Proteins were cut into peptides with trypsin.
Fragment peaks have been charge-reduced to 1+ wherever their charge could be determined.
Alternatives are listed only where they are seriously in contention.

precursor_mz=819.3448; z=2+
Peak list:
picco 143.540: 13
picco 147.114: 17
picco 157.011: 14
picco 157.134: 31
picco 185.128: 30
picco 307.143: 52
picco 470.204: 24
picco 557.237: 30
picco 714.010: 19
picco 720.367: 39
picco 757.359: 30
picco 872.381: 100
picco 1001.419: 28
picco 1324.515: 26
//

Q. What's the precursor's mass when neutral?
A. First m/z − 1.00728, then × 2: 1636.675 Da.

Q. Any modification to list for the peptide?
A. Yes, this peptide has carbamidomethylation on C4, deamidation on N7 and carbamidomethylation on C12.

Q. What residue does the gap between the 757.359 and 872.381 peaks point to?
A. The distance between the peaks is 115.022, which fits the residue mass of asparagine (N) with deamidation, 115.027.

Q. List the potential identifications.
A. LAEC[+57.0215]YEN[+0.9840]SLSYC[+57.0215]K, 0.98

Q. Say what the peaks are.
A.
y1 147.11
a2 157.13
b2 185.13
y2 307.14
y3 470.20
y4 557.24
y6 757.36
y7 872.38
y8 1001.42
y10 1324.52

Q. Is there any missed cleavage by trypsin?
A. The peptide contains none.

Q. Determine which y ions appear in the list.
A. y1, y2, y3, y4, y6, y7, y8 and y10.

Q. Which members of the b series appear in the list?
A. b2.